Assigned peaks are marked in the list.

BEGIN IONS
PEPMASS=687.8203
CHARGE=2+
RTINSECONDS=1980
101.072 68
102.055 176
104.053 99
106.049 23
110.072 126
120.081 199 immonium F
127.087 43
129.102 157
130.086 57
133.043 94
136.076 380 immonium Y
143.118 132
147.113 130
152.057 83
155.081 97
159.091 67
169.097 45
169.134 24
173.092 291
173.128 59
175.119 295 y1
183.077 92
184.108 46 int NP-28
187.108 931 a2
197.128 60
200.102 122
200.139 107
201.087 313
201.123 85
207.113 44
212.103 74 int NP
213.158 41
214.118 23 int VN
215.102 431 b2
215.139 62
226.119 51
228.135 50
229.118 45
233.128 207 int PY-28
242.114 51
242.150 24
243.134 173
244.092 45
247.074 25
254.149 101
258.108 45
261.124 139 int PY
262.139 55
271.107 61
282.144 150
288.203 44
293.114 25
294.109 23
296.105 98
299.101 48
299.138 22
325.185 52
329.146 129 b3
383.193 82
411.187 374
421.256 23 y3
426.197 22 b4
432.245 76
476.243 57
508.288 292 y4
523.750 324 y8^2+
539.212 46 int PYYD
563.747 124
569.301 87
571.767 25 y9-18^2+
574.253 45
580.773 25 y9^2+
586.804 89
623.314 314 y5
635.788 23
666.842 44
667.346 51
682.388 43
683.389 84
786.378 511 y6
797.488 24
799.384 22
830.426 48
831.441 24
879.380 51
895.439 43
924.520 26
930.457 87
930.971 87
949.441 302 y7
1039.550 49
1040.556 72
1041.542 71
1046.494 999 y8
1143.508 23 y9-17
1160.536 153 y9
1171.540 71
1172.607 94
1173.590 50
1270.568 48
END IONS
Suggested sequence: DVNPYYDSFVR (near certain, 99%)
Mods: none
Calculated mass: 1373.6252 Da
Mass error: +0.6 ppm
Matched intensity: 50%
Bonds covered: 8 of 10
Organism: Homo sapiens
Residues the ladder does not order: D1-V2, F9-V10

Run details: In terms of species, the sample is from Homo sapiens. The sample: run type: fraction series; strain: Hep3B; material: cells; health: hepatocellular carcinoma; method: Q Exactive, data-dependent LC-MS/MS; fraction: fraction 2. The fragmentation method was HCD.